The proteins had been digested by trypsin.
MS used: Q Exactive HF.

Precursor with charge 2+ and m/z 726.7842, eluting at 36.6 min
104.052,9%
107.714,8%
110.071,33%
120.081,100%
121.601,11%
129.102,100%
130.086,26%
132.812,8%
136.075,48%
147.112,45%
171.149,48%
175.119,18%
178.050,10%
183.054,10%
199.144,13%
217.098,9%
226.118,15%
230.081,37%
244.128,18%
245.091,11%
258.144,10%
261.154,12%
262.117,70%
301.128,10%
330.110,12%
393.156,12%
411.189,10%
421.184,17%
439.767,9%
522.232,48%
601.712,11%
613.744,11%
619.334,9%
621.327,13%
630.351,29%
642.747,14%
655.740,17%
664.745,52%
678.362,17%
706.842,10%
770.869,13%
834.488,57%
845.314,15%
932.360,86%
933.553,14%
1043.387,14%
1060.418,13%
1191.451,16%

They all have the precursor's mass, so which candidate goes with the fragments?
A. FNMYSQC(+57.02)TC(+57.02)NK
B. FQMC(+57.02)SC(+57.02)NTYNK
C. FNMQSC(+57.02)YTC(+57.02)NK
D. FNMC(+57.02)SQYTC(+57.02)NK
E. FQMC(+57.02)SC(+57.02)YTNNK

Choice C (FNMQSC(+57.02)YTC(+57.02)NK). In terms of matched b and y ions, the counts are 8 for A, 2 for B, 10 for C, 8 for D and 2 for E.

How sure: 90%
Identified fragments: 104.05 -> M immonium, 120.08 -> F immonium, 129.10 -> y1-H2O, 130.09 -> y1-NH3, 136.08 -> Y immonium, 147.11 -> y1, 244.13 -> y2-NH3, 245.09 -> b2-NH3, 261.15 -> y2, 262.12 -> b2, 393.16 -> b3, 421.18 -> y3, 522.23 -> y4, 845.31 -> y6, 932.36 -> y7, 1043.39 -> y8-NH3, 1060.42 -> y8, 1191.45 -> y9